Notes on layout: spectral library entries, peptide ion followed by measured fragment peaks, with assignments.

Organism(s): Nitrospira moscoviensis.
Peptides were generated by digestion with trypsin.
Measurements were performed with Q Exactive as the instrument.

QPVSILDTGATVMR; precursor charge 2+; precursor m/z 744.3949
    (129.102,4)
    (158.093,3) = y1-NH3
    (159.113,7) = int. VS-CO
    (169.096,12) = int. VS-H2O
    (173.127,10) = int. SI-CO
    (175.118,19) = y1
    (180.113,9)
    (181.097,5)
    (183.112,4) = int. SI-H2O
    (187.107,5) = int. VS
    (197.128,3) = int. PV
    (201.122,8) = int. SI
    (208.107,44) = b2-H2O
    (209.091,12) = b2-NH3
    (262.154,4)
    (280.164,14)
    (289.132,6) = y2-NH3
    (307.176,5) = b3-H2O
    (308.159,7) = b3-NH3
    (325.185,6) = b3
    (367.195,5)
    (377.179,32)
    (394.205,6) = b4-H2O
    (395.190,14) = b4-NH3
    (405.226,3) = y3
    (462.268,11)
    (490.263,11)
    (506.269,3) = y4
    (507.283,4)
    (634.335,10) = y6
    (735.385,100) = y7
    (832.388,3) = y8-H2O
    (850.402,34) = y8
    (963.304,3)
    (963.487,45) = y9
    (1065.550,3) = b11-H2O
    (1076.566,10) = y10
    (1163.603,19) = y11
    (1165.577,4)
    (1262.666,17) = y12
Conf.: 99%

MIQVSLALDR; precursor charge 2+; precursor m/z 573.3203
    (84.045,14) = immonium Q-NH3
    (84.081,23)
    (86.097,100) = immonium L/I
    (101.071,29) = immonium Q
    (104.053,18) = immonium M
    (110.071,18)
    (120.080,32)
    (129.102,35)
    (136.075,81)
    (141.102,8)
    (143.117,8)
    (147.112,9)
    (157.133,14) = int. LA-CO
    (169.096,7)
    (169.133,10)
    (171.112,10)
    (172.115,19)
    (173.128,13)
    (175.118,47) = y1
    (183.149,8)
    (185.128,8) = int. LA
    (185.164,14)
    (200.138,8)
    (207.112,11)
    (213.159,10)
    (217.136,56) = a2
    (235.107,7)
    (245.131,12) = b2
    (299.138,26)
    (327.132,9)
    (373.187,11) = b3
    (442.254,7) = y8-H2O++
    (474.267,16) = y4
    (587.349,7) = y5
    (674.381,32) = y6
    (773.444,21) = y7
    (818.472,11)
    (827.490,11)
    (884.468,10)
    (901.507,22) = y8
Conf.: 99%

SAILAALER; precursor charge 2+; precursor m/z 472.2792
    (70.065,9)
    (72.081,8)
    (72.469,4)
    (74.060,4)
    (84.045,3) = immonium E-H2O
    (84.081,7)
    (86.097,48) = immonium L/I
    (102.055,2) = immonium E
    (110.071,3)
    (112.076,2)
    (120.057,4)
    (120.080,12)
    (128.070,5)
    (129.102,4)
    (130.064,5)
    (130.086,2)
    (131.081,6) = a2
    (136.075,5)
    (159.076,4) = b2
    (166.085,3)
    (175.118,7) = y1
    (177.101,3)
    (199.180,3)
    (200.138,2)
    (205.096,2)
    (246.155,3)
    (249.122,3)
    (267.132,3)
    (272.158,4) = b3
    (322.248,2)
    (323.251,6)
    (336.800,2)
    (435.329,2)
    (436.333,55)
    (442.693,5)
    (443.185,4)
    (454.344,100)
    (488.278,3) = y4
    (559.315,9) = y5
    (672.401,8) = y6
Conf.: 99%

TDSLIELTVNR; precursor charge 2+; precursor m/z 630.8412
    (110.071,17)
    (117.591,12)
    (120.080,17)
    (129.065,9)
    (129.102,36)
    (130.086,15)
    (136.075,100)
    (143.117,17)
    (147.112,34)
    (171.075,10)
    (173.129,12)
    (175.118,18) = y1
    (200.139,10)
    (209.052,11)
    (213.086,12)
    (215.138,12)
    (217.081,30) = b2
    (227.102,13)
    (228.133,11)
    (235.142,10)
    (244.165,16)
    (286.103,26) = b3-H2O
    (304.112,13) = b3
    (368.071,19)
    (371.190,10)
    (399.186,16) = b4-H2O
    (470.367,12)
    (491.486,9)
    (493.062,12)
    (493.703,11)
    (517.257,21)
    (550.712,9)
    (602.354,16) = y5
    (610.643,12)
    (622.272,11)
    (731.392,35) = y6
    (765.902,10)
    (844.467,29) = y7
    (952.453,11)
    (1075.943,11)
Conf.: 99%